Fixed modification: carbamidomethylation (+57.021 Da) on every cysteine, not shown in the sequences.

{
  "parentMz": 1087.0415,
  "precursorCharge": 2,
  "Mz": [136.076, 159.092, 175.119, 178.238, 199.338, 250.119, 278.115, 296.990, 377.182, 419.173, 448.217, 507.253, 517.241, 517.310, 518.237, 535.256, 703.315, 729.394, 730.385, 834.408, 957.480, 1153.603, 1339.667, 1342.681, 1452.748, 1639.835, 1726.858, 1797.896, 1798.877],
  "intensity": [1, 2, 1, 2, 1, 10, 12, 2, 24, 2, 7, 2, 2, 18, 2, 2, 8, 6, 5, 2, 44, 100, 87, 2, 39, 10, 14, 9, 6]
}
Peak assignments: 175.12 is y_1; 517.31 is y_5; 729.39 is y_7; 957.48 is y_9; 1153.60 is y_11; 1339.67 is y_13; 1452.75 is y_14; 278.12 is b_2; 377.18 is b_3; 448.22 is b_4; 535.26 is b_5; 834.41 is b_7; 517.24 is b_5-H2O; 703.32 is b_6-H2O; 250.12 is a_2; 507.25 is a_5; 136.08 is Imm-Y; 159.09 is Imm-W
Shortlist:
1) NYVASWIGEPVPMPDTIAGR, 99%
Modifications: none
Calculated mass: 2172.0674 Da
Precursor error: +0.5 ppm
Intensity explained: 87%
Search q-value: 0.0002
Protein match: Uncharacterized protein LOC113503664 (LOC113503664, A0A7E5WL72)
Order taken from the database: N1-Y2, G8-E9, P10-V11, P12-M13, P14-D15, T16-G19

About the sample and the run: Organisms in this study: Spodoptera frugiperda and Trichoplusia ni. Proteins were digested with trypsin. The peak lists were processed by MaxQuant, which moves fragments of known charge to their 1+ m/z.